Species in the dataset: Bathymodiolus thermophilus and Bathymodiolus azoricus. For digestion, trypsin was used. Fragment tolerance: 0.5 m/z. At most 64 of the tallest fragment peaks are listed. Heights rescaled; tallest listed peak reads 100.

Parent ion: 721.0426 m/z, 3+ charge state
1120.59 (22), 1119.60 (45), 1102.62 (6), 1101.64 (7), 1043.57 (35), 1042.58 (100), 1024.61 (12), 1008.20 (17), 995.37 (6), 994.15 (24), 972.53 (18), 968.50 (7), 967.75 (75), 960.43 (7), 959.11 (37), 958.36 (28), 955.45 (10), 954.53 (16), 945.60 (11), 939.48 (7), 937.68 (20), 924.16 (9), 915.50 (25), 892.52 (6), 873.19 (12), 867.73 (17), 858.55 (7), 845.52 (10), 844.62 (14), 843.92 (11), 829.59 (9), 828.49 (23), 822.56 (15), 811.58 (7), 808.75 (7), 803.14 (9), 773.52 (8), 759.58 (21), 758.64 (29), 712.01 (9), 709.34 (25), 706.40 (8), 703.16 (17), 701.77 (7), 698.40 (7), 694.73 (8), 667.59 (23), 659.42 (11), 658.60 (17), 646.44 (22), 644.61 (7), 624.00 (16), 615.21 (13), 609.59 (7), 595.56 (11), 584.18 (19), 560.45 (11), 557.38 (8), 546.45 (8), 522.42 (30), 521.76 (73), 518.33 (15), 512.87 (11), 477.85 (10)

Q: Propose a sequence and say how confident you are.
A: NISLESALSGFPDAIQTELR (0.99)

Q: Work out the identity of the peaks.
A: y4 518.33, y9++ 521.76, b5 557.38, b11++ 560.45, y10++ 595.56, y11++ 624.00, y5 646.44, y12++ 667.59, b7-NH3 698.40, b15++ 758.64, y15++ 803.14, b16++ 822.56, b8 828.49, b8 iso1 829.59, y16-H2O++ 858.55, y16++ 867.73, b17++ 873.19, b9 915.50, y17++ 924.16, b18++ 937.68, y8 945.60, b10-H2O 954.53, b10-H2O iso1 955.45, y18++ 967.75, b10 972.53, b19++ 994.15, y9 1042.58, y9 iso1 1043.57, b11-H2O 1101.64, b11-H2O iso1 1102.62, b11 1119.60, b11 iso1 1120.59

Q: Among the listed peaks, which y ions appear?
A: y4, y5, y8, y9, y10, y11, y12, y15, y16, y17 and y18.

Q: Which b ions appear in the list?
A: b5, b8, b9, b10, b11, b15, b16, b17, b18 and b19.

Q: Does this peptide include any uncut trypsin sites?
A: Zero missed sites.

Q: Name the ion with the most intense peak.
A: Peak at m/z 1042.58, assigned y9: the last 9 residues (PDAIQTELR), charge 1+.